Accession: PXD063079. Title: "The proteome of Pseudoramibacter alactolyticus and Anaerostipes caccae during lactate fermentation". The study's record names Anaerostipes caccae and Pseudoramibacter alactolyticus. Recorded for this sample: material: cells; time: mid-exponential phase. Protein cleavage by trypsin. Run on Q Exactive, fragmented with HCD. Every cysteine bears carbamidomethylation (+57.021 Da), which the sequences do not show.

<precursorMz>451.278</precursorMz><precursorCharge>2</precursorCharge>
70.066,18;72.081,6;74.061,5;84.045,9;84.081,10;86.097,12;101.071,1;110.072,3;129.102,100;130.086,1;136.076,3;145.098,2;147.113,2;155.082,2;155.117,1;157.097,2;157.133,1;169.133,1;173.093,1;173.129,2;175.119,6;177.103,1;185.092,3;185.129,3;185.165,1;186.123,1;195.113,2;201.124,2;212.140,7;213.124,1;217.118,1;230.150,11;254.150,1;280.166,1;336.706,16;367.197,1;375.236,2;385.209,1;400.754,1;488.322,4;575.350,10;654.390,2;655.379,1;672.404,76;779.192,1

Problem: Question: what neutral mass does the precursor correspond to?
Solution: Mass (neutral) 900.541 Da, computed as (m/z − 1.00728) × 2.

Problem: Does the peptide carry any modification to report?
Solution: No modification to report.

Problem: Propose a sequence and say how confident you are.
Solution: TKPSISIR
Chance of being right: 99%

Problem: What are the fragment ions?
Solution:
70.066 → Imm-P
74.061 → a1
84.081 → Imm-K-NH3
86.097 → Imm-L/I
157.097 → internal PS-CO
173.129 → internal SI-CO
175.119 → y1
185.092 → internal PS
201.124 → internal SI
212.140 → b2-H2O
213.124 → b2-NH3
230.150 → b2
336.706 → y6++
375.236 → y3
385.209 → internal PSIS
400.754 → y7++
488.322 → y4
575.350 → y5
654.390 → y6-H2O
655.379 → y6-NH3
672.404 → y6